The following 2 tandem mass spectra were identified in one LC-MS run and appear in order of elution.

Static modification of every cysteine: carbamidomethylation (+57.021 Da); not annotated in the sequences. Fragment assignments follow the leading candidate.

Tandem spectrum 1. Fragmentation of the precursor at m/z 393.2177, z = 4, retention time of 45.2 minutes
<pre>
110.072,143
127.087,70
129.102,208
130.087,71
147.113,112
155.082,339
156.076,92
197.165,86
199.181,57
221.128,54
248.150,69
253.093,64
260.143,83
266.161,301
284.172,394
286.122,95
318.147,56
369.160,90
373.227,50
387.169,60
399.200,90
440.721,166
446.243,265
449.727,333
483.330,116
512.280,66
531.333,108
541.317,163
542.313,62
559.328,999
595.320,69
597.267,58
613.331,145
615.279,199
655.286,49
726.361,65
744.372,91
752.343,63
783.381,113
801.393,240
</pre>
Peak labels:
110.07 → immonium H
127.09 → int(PG-CO)
129.10 → y(1)-H2O
130.09 → y(1)-NH3
147.11 → y(1)
155.08 → int(PG)
253.09 → int(N[Deamidated]H)
260.14 → b(2)
266.16 → y(2)-H2O
284.17 → y(2)
286.12 → int(PGM)
318.15 → int(MSV)
387.17 → int(PGMT)
399.20 → y(3)
440.72 → y(8)-H2O²⁺
446.24 → b(4)
449.73 → y(8)²⁺
512.28 → y(4)
531.33 → a(5)
541.32 → b(5)-H2O
559.33 → b(5)
595.32 → y(5)-H2O
613.33 → y(5)
615.28 → int(PGMTLN[Deamidated])
726.36 → y(6)-H2O
744.37 → y(6)
783.38 → y(7)-H2O
801.39 → y(7)
Ranked matches:
- KMSVIIPGMTLN[Deamidated]HK, 0.99
Formula: C69H120N18O19S2; Theoretical neutral mass: 1568.8419 Da; Mass error: -0.1 ppm; Intensity explained: 86%

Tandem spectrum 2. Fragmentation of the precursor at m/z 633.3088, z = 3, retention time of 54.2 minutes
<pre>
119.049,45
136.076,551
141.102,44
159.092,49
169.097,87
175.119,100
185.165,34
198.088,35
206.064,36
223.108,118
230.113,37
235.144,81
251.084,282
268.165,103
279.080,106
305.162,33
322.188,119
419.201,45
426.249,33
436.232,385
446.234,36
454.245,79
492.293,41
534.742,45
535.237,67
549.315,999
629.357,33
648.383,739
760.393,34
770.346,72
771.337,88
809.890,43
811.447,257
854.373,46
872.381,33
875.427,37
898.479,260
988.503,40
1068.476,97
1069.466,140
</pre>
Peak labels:
136.08 → immonium Y
141.10 → a(2)
159.09 → immonium W
169.10 → b(2)
175.12 → y(1)
230.11 → int(TQ)
268.17 → b(3)
305.16 → y(2)-NH3
322.19 → y(2)
419.20 → y(3)-NH3
426.25 → a(4)
436.23 → y(3)
454.25 → b(4)
549.32 → y(4)
648.38 → y(5)
771.34 → b(7)
811.45 → y(6)
854.37 → b(8)-H2O
872.38 → b(8)
898.48 → y(7)
1069.47 → b(10)-H2O
Ranked matches:
- APVWN[Deamidated]SDTQSYVLNFR, 0.95
Formula: C86H124N22O27; Theoretical neutral mass: 1896.9006 Da; Mass error: +2.1 ppm; Intensity explained: 77%

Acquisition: The specimen is from Homo sapiens. Proteolysis: trypsin. Ions fragmented via HCD.